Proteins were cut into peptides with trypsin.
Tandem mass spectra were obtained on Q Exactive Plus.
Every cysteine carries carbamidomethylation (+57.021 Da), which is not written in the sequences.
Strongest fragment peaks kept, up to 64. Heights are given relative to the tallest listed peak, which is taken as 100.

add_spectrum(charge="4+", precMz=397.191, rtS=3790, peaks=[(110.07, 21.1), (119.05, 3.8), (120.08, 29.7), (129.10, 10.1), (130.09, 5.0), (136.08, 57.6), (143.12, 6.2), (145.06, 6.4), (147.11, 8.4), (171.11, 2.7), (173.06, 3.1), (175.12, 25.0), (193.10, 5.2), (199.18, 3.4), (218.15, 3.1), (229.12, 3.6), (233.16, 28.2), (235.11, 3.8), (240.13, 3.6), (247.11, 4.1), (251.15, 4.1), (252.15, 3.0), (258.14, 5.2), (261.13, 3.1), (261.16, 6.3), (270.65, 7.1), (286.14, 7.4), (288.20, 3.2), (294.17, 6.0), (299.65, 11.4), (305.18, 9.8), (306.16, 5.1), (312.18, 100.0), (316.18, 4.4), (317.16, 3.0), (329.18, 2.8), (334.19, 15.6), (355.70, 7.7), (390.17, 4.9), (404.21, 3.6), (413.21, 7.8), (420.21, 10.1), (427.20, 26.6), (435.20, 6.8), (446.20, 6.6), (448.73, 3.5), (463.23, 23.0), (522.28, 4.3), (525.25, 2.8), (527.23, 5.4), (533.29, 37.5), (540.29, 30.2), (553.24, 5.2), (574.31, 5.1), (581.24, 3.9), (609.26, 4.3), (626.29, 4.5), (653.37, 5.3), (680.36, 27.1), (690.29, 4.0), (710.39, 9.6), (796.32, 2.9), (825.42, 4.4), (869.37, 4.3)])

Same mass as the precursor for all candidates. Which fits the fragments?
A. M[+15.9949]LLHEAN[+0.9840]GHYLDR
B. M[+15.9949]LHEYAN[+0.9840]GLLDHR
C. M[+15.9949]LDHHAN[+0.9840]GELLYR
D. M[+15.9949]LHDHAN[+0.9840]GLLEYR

Answer: B

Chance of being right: 0.85
Alternatives: MLH[+15.9949]EYAN[+0.9840]GLLDHR 0.15
Peak assignments, taking the likeliest candidate: 110.07 -> immonium H, 136.08 -> immonium Y, 143.12 -> int(GL-CO), 145.06 -> int(N[+0.9840]G-CO), 171.11 -> int(GL), 173.06 -> int(N[+0.9840]G), 175.12 -> y1, 229.12 -> int(LD), 235.11 -> int(YA), 251.15 -> int(LH), 270.65 -> y4^2, 286.14 -> int(N[+0.9840]GL), 294.17 -> y2-H2O, 312.18 -> y2, 334.19 -> b3-CH4SO, 355.70 -> y6^2, 404.21 -> y7-H2O^2, 413.21 -> y7^2, 427.20 -> y3, 448.73 -> y8^2, 463.23 -> b4-CH4SO, 522.28 -> y4-H2O, 527.23 -> b4, 540.29 -> y4, 626.29 -> b5-CH4SO, 653.37 -> y5, 690.29 -> b5, 710.39 -> y6, 825.42 -> y7, 869.37 -> b8-CH4SO